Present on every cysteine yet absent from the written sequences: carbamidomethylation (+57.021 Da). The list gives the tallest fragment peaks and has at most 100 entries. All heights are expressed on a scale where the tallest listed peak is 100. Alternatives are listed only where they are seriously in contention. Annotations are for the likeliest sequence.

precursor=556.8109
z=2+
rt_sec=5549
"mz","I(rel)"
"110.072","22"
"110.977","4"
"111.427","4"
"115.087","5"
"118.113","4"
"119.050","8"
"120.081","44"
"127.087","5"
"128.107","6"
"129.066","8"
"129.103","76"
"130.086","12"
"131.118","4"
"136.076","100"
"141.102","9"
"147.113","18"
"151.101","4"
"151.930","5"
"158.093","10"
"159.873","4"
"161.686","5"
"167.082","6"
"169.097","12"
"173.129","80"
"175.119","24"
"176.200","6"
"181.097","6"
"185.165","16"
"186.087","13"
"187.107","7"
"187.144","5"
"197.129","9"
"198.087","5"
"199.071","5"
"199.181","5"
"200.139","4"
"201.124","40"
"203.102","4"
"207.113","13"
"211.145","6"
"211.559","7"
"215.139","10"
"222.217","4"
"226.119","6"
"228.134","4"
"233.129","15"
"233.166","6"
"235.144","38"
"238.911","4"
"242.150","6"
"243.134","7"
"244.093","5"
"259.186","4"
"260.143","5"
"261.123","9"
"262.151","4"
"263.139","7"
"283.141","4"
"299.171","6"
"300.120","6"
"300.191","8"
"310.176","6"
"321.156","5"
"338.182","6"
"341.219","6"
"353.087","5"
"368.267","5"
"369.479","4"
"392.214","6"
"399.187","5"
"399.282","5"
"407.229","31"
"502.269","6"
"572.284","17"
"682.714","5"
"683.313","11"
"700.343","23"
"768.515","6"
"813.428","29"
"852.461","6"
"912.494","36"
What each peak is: 175.119 y1, 338.182 y2, 572.284 y4, 700.343 y5, 813.428 y6, 912.494 y7, 201.124 b2, 300.191 b3, 158.093 y1-NH3, 321.156 y2-NH3, 683.313 y5-NH3, 173.129 a2, 242.150 internal-LQ, 341.219 internal-VLQ, 120.081 immonium F, 136.076 immonium Y
Proposed peptide: SIVLQSFYR
Estimated confidence: confident
Chemical formula: C52H81N13O14
Calculated mass: 1111.6026 Da
Matched intensity: 44%
Protein match: Protein phosphatase 1L (Ppm1l, Q8BHN0)
Stretches of unproven order: S1-I2, S6-F7

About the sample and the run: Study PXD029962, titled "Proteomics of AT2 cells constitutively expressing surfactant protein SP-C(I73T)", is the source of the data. The sample was prepared from Mus musculus. Recorded for this sample: strain: C57BL/6J; material: isolated lung alveolar type 2 cells; genotype: wild type (WT/CreERT). Proteins were proteolysed with trypsin. Tandem mass spectra were obtained on Q Exactive HF by means of HCD fragmentation.